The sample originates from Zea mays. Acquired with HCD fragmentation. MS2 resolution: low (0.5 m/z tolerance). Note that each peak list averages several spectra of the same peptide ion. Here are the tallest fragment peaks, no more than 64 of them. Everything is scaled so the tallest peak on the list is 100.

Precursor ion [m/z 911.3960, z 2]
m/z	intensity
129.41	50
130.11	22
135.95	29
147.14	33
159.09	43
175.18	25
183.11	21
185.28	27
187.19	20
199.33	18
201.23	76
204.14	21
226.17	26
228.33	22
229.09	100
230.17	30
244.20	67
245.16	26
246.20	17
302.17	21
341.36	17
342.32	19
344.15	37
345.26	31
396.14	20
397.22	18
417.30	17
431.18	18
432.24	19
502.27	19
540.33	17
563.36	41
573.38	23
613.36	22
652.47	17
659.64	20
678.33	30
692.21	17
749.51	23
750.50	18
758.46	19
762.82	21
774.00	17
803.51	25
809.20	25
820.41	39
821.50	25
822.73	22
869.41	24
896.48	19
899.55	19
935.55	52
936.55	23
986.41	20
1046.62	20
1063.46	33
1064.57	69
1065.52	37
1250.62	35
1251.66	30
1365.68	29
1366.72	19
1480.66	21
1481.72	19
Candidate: VELDDWEDAADMSTPK
Certainty: confident, 99%
Chemical formula: C77H116N18O31S
Explained intensity: 55%
Bond coverage: 14 of 15
Interpreted peaks:
- y1-NH3, 130.11
- y1, 147.14
- imm. W, 159.09
- a2, 201.23
- y2-H2O, 226.17
- b2, 229.09
- y2, 244.20
- b3, 342.32
- y3, 345.26
- y4, 432.24
- y5, 563.36
- y6, 678.33
- y7, 749.51
- b6, 758.46
- y8-NH3, 803.51
- y8, 820.41
- y8 13C, 821.50
- b7-H2O, 869.41
- y9, 935.55
- y9 13C, 936.55
- y10, 1064.57
- y10 13C, 1065.52
- y11, 1250.62
- y11 13C, 1251.66
- y12, 1365.68
- y12 13C, 1366.72
- y13, 1480.66
- y13 13C, 1481.72